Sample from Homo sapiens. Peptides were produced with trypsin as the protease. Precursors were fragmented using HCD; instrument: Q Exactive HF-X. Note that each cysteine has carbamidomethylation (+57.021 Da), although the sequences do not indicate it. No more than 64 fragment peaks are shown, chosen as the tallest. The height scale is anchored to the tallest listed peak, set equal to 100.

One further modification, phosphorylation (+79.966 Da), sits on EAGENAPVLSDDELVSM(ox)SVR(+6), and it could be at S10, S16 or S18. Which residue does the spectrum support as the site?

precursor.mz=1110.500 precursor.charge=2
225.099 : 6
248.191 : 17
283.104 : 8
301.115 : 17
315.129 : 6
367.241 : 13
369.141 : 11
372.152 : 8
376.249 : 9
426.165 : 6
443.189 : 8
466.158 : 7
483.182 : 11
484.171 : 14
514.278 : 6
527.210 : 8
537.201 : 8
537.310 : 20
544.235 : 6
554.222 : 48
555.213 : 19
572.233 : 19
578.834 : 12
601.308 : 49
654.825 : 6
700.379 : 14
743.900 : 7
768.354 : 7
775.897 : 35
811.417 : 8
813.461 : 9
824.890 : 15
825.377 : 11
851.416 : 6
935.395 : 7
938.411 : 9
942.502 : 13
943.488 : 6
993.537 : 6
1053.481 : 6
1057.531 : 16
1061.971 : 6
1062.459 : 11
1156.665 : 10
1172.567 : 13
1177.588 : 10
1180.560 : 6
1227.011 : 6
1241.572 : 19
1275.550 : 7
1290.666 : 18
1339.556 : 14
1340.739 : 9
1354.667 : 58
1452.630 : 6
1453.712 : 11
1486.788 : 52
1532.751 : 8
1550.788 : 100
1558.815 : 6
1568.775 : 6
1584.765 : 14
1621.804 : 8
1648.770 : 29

The modification is located at S10, i.e. EAGENAPVLS(ph)DDELVSM(ox)SVR(+6). The site that agrees with y5 at 601.308, y6 at 700.379 and y9 at 1057.531 is S10 and not S16. When tested against y5 at 601.308, y6 at 700.379 and y9 at 1057.531, the placement at S10 holds and the placement at S18 does not.

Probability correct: 99%
Interpreted peaks: 283.104 internal-GEN-H2O, 301.115 internal-GEN, 315.129 internal-ENA, 367.241 y3, 369.141 b4-H2O, 372.152 internal-AGEN, 483.182 b5-H2O, 484.171 b5-NH3, 514.278 y4, 537.310 y5-CH4SO, 544.235 a6, 554.222 b6-H2O, 555.213 b6-NH3, 572.233 b6, 601.308 y5, 700.379 y6, 768.354 b8, 775.897 y14-H3PO4++, 811.417 y15-H3PO4++, 813.461 y7, 824.890 y14++, 942.502 y8, 993.537 y9-CH4SO, 1057.531 y9, 1172.567 y10, 1241.572 y11-H3PO4, 1339.556 y11, 1354.667 y12-H3PO4, 1452.630 y12, 1550.788 y14-H3PO4, 1584.765 y14-CH4SO, 1621.804 y15-H3PO4, 1648.770 y14